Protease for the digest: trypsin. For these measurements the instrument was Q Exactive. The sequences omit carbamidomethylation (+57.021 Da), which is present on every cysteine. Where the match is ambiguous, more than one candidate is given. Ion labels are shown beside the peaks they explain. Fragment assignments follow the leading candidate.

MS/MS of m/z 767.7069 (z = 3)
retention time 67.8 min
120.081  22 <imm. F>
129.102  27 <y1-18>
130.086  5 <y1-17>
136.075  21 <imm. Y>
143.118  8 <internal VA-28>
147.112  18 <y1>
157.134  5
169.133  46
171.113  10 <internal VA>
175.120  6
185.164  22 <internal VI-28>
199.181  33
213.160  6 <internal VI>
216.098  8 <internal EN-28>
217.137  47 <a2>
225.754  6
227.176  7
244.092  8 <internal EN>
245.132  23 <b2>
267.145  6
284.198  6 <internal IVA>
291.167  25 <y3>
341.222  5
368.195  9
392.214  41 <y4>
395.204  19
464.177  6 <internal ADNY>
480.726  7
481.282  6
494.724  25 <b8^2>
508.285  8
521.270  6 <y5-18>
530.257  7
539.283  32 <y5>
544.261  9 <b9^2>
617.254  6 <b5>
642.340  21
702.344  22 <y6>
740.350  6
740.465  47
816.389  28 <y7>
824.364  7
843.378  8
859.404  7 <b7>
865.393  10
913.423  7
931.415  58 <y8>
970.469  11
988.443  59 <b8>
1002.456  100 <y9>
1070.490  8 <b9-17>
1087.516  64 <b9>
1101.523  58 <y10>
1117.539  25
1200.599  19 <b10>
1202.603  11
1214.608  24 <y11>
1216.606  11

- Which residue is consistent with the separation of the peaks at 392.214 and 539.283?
  The match is phenylalanine (F): gap 147.069, residue mass 147.068.

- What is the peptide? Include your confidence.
  LMENEKNEVIVADNYFTGSK, 0.99

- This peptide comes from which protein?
  UDP-glucuronate decarboxylase (A0A3Q7GNU6), residues 49 to 68.